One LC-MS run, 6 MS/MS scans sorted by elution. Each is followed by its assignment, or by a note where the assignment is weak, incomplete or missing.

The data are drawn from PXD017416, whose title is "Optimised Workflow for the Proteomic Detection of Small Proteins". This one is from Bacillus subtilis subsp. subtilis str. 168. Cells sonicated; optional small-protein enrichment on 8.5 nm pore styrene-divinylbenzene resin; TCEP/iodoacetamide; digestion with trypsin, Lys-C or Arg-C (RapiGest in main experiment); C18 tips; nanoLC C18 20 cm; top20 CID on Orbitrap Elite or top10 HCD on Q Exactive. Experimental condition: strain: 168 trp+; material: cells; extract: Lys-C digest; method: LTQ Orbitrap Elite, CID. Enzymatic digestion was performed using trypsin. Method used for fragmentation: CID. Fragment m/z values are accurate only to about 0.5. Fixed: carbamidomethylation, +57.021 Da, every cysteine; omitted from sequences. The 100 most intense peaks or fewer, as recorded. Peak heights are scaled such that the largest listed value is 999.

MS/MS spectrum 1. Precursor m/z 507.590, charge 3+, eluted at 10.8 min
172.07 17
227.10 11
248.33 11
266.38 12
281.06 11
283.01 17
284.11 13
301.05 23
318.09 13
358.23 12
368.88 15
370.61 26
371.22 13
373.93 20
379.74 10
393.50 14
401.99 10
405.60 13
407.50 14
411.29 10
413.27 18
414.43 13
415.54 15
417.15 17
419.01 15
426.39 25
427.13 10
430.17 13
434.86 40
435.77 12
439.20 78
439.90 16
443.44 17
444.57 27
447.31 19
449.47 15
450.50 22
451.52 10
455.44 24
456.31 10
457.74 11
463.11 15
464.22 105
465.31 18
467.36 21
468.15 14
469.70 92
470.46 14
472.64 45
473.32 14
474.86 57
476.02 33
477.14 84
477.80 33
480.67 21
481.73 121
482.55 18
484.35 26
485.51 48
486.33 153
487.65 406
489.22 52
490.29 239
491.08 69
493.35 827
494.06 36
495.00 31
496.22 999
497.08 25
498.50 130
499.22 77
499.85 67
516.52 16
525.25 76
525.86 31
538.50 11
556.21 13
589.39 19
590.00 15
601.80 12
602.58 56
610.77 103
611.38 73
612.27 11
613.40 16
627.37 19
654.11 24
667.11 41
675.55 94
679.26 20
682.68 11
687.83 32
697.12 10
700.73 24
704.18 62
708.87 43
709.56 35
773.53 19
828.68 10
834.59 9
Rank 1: NGEK[Carbamyl]TAHLHSANAK [0.90]
Elemental formula: C62H101N23O22; Theoretical neutral mass: 1519.7492 Da; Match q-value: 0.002; From protein: Thioredoxin-like protein YdbP (ydbP, P96611); Organism: Bacillus subtilis
Fragment annotation:
301.05,b3
469.70,y13^3
474.86,y9^2
490.29,y5
525.25,y10^2
610.77,y11^2
675.55,y12^2
687.83,b13^2

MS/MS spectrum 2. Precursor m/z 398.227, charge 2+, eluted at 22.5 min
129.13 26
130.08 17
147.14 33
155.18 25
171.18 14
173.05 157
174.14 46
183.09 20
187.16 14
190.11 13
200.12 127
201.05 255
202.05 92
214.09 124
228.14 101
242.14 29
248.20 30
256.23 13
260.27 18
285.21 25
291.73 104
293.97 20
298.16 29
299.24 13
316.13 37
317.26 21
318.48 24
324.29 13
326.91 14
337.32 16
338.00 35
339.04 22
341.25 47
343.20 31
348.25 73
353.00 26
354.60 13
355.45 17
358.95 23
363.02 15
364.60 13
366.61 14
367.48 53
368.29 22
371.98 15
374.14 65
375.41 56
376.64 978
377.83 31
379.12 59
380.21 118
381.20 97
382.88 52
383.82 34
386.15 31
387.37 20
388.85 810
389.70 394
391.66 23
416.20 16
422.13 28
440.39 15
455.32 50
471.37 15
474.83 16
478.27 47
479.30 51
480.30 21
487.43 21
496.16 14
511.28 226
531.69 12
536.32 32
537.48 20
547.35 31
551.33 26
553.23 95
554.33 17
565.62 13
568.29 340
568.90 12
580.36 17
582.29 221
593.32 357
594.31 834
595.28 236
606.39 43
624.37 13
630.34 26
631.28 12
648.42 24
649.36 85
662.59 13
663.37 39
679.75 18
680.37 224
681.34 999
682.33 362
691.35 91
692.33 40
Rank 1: [Carbamyl]-GLAHNIK [0.60]
Fragment annotation:
129.13,y1-18
147.14,y1
214.09,b2
242.14,y2-18
285.21,b3
291.73,y5^2
374.14,y3
388.85,precursor-18^2
422.13,b4
511.28,y4
536.32,b5
582.29,y5
649.36,b6

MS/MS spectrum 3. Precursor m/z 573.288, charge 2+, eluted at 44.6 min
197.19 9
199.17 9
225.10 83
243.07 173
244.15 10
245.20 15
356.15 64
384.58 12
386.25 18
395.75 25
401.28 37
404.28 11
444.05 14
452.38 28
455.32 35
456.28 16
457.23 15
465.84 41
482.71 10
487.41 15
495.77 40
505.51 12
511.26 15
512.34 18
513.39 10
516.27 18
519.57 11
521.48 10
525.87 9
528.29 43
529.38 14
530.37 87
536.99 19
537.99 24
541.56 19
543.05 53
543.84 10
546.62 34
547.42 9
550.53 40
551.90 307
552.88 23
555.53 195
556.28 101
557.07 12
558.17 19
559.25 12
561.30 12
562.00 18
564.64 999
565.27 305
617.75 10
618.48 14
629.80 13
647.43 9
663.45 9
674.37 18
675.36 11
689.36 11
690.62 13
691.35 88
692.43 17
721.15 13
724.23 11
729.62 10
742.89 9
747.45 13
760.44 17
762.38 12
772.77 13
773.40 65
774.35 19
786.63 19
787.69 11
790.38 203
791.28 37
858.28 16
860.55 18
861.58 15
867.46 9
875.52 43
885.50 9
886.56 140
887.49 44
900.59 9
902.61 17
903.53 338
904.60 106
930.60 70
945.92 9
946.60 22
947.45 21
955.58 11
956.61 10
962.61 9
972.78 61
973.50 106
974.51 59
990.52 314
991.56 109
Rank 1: [Carbamyl]-RGEAAYVISH [0.85]
Elemental formula: C49H76N16O16; Theoretical neutral mass: 1144.5625 Da; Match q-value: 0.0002; From protein: Aspartate carbamoyltransferase catalytic subunit (pyrB, P05654); Organism: Bacillus subtilis
Fragment annotation:
225.10,y2-18
243.07,y2
356.15,y3
395.75,b7^2
455.32,y4
495.77,b9^2
528.29,b5
529.38,b5 M+1
564.64,precursor-18^2
565.27,precursor-17^2
691.35,b6
692.43,b6 M+1
773.40,b7-17
774.35,b7-17 M+1
790.38,b7
791.28,b7 M+1
875.52,a8
886.56,b8-17
887.49,b8-17 M+1
903.53,b8
904.60,b8 M+1
946.60,y9
973.50,b9-17
974.51,b9-17 M+1
990.52,b9
991.56,b9 M+1

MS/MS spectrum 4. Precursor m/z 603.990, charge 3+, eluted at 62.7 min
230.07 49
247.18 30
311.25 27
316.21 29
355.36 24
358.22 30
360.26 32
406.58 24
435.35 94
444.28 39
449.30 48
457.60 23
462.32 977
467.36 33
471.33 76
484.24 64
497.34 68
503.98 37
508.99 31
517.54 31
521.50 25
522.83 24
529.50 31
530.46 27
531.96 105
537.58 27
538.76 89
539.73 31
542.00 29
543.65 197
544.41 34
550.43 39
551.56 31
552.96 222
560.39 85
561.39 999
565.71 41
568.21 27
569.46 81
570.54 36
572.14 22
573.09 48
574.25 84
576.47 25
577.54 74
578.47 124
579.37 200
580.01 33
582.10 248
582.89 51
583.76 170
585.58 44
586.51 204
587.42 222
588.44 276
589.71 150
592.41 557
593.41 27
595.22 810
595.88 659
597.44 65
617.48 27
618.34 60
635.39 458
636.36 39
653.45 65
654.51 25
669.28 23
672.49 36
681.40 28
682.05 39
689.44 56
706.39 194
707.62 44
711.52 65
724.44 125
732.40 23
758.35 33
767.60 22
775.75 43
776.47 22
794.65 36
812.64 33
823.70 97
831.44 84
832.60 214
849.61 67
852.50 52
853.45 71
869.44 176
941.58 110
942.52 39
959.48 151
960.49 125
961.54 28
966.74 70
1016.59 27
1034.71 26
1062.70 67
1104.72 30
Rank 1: RTILIGGTEYAGEMK[Carbamyl]K [0.90]
Elemental formula: C78H132N22O25S; Theoretical neutral mass: 1808.9455 Da; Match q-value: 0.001; From protein: Phosphoenolpyruvate carboxykinase (ATP) (pckA, P54418); Organism: Bacillus subtilis
Fragment annotation:
435.35,y7^2
449.30,y3
462.32,b9-18^2
467.36,b4-17
471.33,b9^2
552.96,b10^2
560.39,y4-18
561.39,y4-17
569.46,a5
578.47,y4
588.44,b11^2
597.44,b5
618.34,y5-17
635.39,y5
681.40,b13^2
706.39,y6
711.52,b7
832.60,b15^2
869.44,y7
941.58,b9
942.52,b9 M+1
1104.72,b10

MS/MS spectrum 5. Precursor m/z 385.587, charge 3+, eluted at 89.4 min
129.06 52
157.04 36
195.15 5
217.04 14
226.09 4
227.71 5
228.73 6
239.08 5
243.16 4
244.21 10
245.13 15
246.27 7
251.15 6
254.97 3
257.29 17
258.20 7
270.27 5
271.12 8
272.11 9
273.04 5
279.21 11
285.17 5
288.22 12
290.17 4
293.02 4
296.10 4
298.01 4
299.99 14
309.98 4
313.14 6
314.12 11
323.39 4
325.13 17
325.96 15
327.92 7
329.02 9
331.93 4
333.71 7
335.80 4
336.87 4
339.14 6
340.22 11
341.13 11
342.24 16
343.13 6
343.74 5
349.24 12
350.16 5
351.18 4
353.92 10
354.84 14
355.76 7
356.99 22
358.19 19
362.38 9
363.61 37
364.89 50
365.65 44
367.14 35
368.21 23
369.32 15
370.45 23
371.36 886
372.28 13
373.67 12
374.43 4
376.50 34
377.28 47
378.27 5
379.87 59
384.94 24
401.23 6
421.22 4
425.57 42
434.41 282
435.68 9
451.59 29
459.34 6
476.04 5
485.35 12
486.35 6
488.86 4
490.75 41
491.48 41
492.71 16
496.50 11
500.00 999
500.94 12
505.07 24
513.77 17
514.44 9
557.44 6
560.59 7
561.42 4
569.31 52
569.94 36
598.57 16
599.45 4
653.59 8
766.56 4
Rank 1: [Carbamyl]-LMLRLIKPK [0.85]
Elemental formula: C53H99N15O11S; Theoretical neutral mass: 1153.7369 Da; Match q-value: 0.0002; From protein: Ribonuclease J1 (rnjA, Q45493); Organism: Bacillus subtilis
Fragment annotation:
157.04,b1
379.87,precursor-18^3
434.41,y7^2
500.00,y8^2
505.07,b8^2

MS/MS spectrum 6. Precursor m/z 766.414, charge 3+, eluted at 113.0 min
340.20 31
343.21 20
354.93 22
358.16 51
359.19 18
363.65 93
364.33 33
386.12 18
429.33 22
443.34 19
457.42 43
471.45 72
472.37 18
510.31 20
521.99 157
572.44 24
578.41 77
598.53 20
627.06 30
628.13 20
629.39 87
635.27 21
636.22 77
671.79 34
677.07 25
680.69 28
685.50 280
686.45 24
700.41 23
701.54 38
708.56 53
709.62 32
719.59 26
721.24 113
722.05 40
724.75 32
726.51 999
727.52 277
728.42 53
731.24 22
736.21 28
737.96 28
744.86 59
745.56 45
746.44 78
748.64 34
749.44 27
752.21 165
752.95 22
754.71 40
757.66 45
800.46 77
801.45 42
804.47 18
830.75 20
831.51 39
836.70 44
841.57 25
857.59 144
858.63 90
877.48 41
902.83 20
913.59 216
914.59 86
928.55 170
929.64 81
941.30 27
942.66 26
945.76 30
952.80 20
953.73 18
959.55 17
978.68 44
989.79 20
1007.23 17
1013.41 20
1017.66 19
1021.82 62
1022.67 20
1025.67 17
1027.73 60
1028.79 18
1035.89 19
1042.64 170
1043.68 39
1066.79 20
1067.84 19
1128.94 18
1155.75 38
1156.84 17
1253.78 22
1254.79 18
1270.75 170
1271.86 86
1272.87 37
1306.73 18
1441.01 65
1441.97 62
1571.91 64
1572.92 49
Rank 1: [Carbamyl]-VISSDRVLELDVAMPGTPRAK [0.85]
Elemental formula: C98H169N29O32S; Theoretical neutral mass: 2296.2209 Da; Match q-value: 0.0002; From protein: Organic hydroperoxide resistance protein OhrA (ohrA, O34762); Organism: Bacillus subtilis
Fragment annotation:
343.21,b3
363.65,y7^2
429.33,y8^2
471.45,y4
472.37,y4 M+1
521.99,b9^2
572.44,y5
578.41,b10^2
629.39,y6
685.50,b12^2
701.54,b6
708.56,y7-18
721.24,b13^2
726.51,y7
727.52,y7 M+1
800.46,b7
801.45,b7 M+1
857.59,y8
858.63,y8 M+1
913.59,b8
914.59,b8 M+1
928.55,y9
929.64,y9 M+1
1021.82,y19^2
1027.73,y10
1028.79,y10 M+1
1042.64,b9
1043.68,b9 M+1
1155.75,b10
1156.84,b10 M+1
1270.75,b11
1271.86,b11 M+1
1571.91,b14
1572.92,b14 M+1